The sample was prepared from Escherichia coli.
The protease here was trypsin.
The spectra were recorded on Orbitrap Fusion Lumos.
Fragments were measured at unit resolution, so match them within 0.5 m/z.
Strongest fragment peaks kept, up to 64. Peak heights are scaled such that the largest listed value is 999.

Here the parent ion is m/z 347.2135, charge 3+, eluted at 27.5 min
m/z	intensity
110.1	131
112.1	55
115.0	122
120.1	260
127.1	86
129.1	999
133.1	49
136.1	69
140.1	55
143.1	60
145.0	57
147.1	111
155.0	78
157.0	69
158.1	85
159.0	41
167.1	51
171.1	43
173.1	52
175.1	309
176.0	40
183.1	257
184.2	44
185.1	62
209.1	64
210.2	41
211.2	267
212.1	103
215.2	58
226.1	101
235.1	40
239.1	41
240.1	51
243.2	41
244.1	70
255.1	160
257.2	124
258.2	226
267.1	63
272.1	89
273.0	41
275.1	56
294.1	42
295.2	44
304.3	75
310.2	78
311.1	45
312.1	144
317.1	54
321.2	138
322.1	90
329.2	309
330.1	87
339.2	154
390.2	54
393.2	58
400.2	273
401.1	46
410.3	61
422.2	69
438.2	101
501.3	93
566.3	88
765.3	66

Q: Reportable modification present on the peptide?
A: No, none to report.

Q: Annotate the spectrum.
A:
y1+ +R	175.1
y2+ +P	272.1
y3+ +G	329.2
y4+ +A	400.2
y5+ +T	501.3
b2+ +KP	226.1
b3+ +L	339.2
b4+ +V	438.2
y1-NH3+	158.1
y2-NH3+	255.1
b2-NH3+	209.1
y3-NH3+ or b6-NH3++	312.1
y4+ isotope	401.1

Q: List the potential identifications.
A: KPLVTTAGPR
Match probability: 0.99
Other candidates: -

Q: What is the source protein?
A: Uncharacterized lipoprotein YdcL (ydcL, P64452), residues 109 to 118.

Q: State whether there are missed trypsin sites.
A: None were missed.

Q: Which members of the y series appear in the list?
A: y1, y2, y3, y4 and y5.

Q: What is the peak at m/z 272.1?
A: m/z 272.1 is assigned as y2+, that is, the last 2 residues (PR), charge 1+.